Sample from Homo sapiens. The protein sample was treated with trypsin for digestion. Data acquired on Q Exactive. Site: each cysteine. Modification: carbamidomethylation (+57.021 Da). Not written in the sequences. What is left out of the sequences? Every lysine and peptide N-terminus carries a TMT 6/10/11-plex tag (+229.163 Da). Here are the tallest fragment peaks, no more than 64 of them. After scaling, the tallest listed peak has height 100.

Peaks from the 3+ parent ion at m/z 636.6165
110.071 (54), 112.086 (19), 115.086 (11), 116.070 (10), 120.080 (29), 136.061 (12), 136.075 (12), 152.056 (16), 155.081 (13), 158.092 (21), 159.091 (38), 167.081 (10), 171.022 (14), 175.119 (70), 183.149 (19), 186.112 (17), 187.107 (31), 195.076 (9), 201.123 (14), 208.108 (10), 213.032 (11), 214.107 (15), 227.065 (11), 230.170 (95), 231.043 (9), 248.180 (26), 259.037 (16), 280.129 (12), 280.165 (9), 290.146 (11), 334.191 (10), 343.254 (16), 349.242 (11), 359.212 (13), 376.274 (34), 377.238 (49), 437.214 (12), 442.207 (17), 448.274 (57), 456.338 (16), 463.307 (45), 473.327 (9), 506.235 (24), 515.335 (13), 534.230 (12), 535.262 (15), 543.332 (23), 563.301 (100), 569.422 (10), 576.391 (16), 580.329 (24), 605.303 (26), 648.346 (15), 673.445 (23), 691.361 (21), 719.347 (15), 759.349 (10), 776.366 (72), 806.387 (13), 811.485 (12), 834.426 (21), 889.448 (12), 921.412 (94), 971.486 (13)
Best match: FADQDDIGNVS[Phospho]FDR
Certainty: 99%
Runners-up: -
Molecular formula: C76[13C]4H120N20[15N]O31P
Precursor error: -1.3 ppm
Explained intensity: 49%
Bond coverage: 9 of 13
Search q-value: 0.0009
Organism: Homo sapiens
Observed mass: 1906.828 Da
Order taken from the database: I7-S11
Explained peaks: immonium R-NH3 at 112.086 | immonium F at 120.080 | y1-NH3 at 158.092 | y1 at 175.119 | intact tag at 230.170 | y2 at 290.146 | a1 at 349.242 | b1 at 377.238 | y3 at 437.214 | b2 at 448.274 | y4-H3PO4 at 506.235 | b3 at 563.301 | y5-H3PO4 at 605.303 | b4 at 691.361 | y6-H3PO4 at 719.347 | y7-H3PO4 at 776.366 | b5 at 806.387 | y8-H3PO4 at 889.448 | b6 at 921.412